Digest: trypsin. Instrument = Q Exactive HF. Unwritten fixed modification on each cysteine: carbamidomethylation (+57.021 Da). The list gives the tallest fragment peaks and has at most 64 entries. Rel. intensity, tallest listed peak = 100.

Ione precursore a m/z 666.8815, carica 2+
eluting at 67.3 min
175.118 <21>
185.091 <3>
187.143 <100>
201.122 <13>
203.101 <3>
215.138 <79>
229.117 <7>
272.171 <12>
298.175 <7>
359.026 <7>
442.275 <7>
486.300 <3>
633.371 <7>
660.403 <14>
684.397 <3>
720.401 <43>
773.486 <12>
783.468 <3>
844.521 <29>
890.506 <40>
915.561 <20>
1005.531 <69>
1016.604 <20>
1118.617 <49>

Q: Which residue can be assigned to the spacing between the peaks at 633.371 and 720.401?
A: Gap: 87.030 | Match: serine (S) | Residue mass: 87.032

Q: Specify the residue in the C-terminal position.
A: Arginine, R.

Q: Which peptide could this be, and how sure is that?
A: TLIDGLSFTLPR (confidence 99%)

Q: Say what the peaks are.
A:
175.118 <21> y1
185.091 <3> unassigned
187.143 <100> a2
201.122 <13> internal LS
203.101 <3> unassigned
215.138 <79> b2
229.117 <7> internal ID
272.171 <12> y2
298.175 <7> unassigned
359.026 <7> unassigned
442.275 <7> unassigned
486.300 <3> y4
633.371 <7> y5
660.403 <14> unassigned
684.397 <3> unassigned
720.401 <43> y6
773.486 <12> unassigned
783.468 <3> unassigned
844.521 <29> unassigned
890.506 <40> y8
915.561 <20> unassigned
1005.531 <69> y9
1016.604 <20> unassigned
1118.617 <49> y10
Looks chimeric with: TTLTAAITTVLAR (2+), giving 203.101 b2 | 660.403 y6 | 773.486 y7 | 844.521 y8 | 915.561 y9 | 1016.604 y10